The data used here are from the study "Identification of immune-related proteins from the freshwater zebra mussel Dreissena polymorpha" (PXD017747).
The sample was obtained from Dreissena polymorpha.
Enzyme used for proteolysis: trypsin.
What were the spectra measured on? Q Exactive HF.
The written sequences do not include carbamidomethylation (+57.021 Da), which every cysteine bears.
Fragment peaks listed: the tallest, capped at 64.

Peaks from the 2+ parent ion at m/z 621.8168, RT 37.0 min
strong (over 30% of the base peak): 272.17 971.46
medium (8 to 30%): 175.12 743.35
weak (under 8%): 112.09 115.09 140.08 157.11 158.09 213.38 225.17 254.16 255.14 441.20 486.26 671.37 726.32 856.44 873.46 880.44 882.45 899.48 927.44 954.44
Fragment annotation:
175.12 y1 +R
272.17 y2 +P
743.35 b6
856.44 b7 +I
971.46 b8 +D
157.11 y1-H2O
158.09 y1-NH3
254.16 y2-H2O
255.14 y2-NH3
726.32 b6-NH3
954.44 b8-NH3
441.20 int(PDID)
112.09 Imm-R-NH3
Putative peptide: RICTPDIDPR
Probability correct: 90%
Modifications: only the fixed ones
Theoretical neutral mass: 1241.6187 Da
Cleavages seen: 4 of 9
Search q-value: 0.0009
Source protein: Reelin (DPMN_004902, A0A9D4RW06)
Location: 571-580
Species: Dreissena polymorpha
Observed mass: 1241.619 Da
Residues whose order the peaks leave open: R1-D6